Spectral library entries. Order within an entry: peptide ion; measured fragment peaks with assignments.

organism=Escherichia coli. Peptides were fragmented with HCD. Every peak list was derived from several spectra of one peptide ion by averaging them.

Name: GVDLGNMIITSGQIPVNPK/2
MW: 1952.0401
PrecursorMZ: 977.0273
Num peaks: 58
134.993 245
136.075 155
147.113 56 y1+
166.965 142
169.133 96
171.112 37
173.129 48
175.119 164
183.149 45
187.071 32
192.014 137
197.128 109
199.180 104
201.123 80
203.121 80
210.025 507
211.143 55
214.119 33
215.139 79
217.135 55
227.176 56
229.118 98
229.154 217
230.113 35
231.115 48
233.128 210
244.165 253 y2+
245.129 54
249.122 33
261.123 357
263.138 139
272.124 214 b3+
273.122 50 SGQ internal
285.155 52 LGN internal
301.114 38
326.171 172
331.197 107
340.125 811
358.208 236 y3+
374.168 60 TSGQ internal
440.252 89 y4-NH3+
442.232 50 b5+
487.190 340
537.303 83 y5-NH3+
539.247 131 b6-NH3+
554.330 999 y5+
604.277 39
670.283 74 b7-NH3+
687.311 140 b7+
800.389 59 b8+
852.494 101 y8+
934.495 367
939.522 82 y9+
960.479 291
1040.579 268 y10+
1153.656 309 y11+
1266.745 144 y12+
1420.720 63
Confidence: 0.99